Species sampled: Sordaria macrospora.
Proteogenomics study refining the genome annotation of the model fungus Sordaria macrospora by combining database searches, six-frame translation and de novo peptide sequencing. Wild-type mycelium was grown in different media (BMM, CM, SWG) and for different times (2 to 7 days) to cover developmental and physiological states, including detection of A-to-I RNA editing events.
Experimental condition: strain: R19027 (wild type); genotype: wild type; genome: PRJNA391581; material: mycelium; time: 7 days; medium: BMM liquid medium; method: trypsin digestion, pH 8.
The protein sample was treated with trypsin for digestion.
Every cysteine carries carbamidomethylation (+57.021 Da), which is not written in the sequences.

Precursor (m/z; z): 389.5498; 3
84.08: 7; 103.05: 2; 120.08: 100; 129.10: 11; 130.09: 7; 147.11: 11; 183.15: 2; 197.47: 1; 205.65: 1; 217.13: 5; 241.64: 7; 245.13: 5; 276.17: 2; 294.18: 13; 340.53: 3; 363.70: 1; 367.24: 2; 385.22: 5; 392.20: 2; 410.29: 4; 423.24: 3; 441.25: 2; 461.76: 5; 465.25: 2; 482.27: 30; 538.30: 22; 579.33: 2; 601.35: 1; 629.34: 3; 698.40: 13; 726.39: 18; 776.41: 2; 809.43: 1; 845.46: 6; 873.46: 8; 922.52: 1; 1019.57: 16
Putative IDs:
1) FPIRDPFFK - 0.99
Mods: none
Elemental formula: C59H83N13O12
Calculated monoisotopic mass: 1165.6284 Da
Mass error: -0.7 ppm
Share of listed intensity explained: 91%
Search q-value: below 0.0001
Observed mass: 1165.628 Da
Order taken from the database: R4-D5
Fragment matches: 147.11 is y1, 294.18 is y2, 441.25 is y3, 538.30 is y4, 809.43 is y6, 922.52 is y7, 461.76 is y7^2, 1019.57 is y8, 340.53 is y8^3, 245.13 is b2, 629.34 is b5, 726.39 is b6, 363.70 is b6^2, 873.46 is b7, 129.10 is y1-H2O, 130.09 is y1-NH3, 276.17 is y2-H2O, 423.24 is y3-H2O, 217.13 is a2, 601.35 is a5, 698.40 is a6, 845.46 is a7, 367.24 is int PIR, 385.22 is int IRD, 392.20 is int PFF, 482.27 is int PIRD, 579.33 is int PIRDP, 120.08 is imm F